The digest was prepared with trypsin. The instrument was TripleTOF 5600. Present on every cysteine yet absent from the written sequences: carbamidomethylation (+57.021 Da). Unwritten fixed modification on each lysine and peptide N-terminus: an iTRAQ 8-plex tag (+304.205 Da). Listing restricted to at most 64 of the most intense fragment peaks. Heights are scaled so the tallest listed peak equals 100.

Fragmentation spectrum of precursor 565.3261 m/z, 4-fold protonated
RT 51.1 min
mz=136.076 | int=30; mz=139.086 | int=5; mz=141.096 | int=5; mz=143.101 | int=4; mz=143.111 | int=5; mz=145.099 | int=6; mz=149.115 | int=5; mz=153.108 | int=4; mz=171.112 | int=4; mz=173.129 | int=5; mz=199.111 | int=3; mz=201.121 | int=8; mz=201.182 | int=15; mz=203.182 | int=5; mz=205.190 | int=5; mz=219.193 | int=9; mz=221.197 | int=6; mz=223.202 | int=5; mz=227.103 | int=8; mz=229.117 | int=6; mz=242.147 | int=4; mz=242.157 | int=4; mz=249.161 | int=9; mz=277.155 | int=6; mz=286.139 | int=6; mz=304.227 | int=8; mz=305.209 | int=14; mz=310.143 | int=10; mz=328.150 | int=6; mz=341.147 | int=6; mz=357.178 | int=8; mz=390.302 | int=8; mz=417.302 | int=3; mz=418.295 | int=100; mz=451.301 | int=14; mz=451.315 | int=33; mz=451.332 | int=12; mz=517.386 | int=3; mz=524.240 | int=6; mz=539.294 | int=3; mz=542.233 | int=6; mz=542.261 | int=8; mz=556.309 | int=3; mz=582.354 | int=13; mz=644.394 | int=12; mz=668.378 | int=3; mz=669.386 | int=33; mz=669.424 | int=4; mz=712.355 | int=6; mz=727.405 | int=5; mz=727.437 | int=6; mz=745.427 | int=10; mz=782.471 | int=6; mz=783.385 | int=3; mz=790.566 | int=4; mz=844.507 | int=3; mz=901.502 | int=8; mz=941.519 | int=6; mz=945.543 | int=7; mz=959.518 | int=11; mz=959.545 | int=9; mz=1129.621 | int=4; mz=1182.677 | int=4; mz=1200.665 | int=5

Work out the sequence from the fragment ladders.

Taking the precursor at m/z 565.3261 with its charge of 4+, we get a neutral mass of 2257.275 Da.

y series, C-terminal end first, starting from the mass of water plus a proton (19.018):
y1 451.315: +432.297 = K(+304.21)
y2 582.354: +131.039 = M
y3 669.386: +87.032 = S
y4 782.471: +113.085 = L/I
y5 945.543: +163.072 = Y
Last y ion to whole peptide (MH+): 1312.74 = a gap of unknown composition

b series (read from the N-terminus; start 1.007, a proton):
b1 418.295: +417.288 = L/I with the terminal +304.21
b3 644.394: +226.099 = a gap (could be E + P, in either order)
b4 745.427: +101.033 = T
b5 844.507: +99.080 = V
b6 959.545: +115.038 = D

Across the two ladders, b 959.545 to the complement of y 945.543: 354.20 = a gap of unknown composition

The steps fix L[226.099]TVD[354.20]YLSMK, where a mass stands for residues that they leave open. L is written for L/I.

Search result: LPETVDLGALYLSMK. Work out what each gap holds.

Gap 226.099 -> PE (226.095)
Gap 354.20 -> LGAL (354.227)
Whole peptide: calculated 2257.285 Da, measured 2257.275.

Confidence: 99%
Ions assigned: imm. Y = 136.076, int. LG = 171.112, int. TV-CO = 173.129, int. TV = 201.121, int. PE = 227.103, int. DL = 229.117, int. LGA = 242.147, int. LY-CO = 249.161, int. LY = 277.155, int. DLG = 286.139, tag ion = 305.209, int. PET = 328.150, int. DLGA = 357.178, a1 = 390.302, b1 = 418.295, y1 = 451.315, y2 = 582.354, b3 = 644.394, y3 = 669.386, b4-H2O = 727.437, b4 = 745.427, y4 = 782.471, b5 = 844.507, b6-H2O = 941.519, y5 = 945.543, b6 = 959.545, b8 = 1129.621, b9-H2O = 1182.677, b9 = 1200.665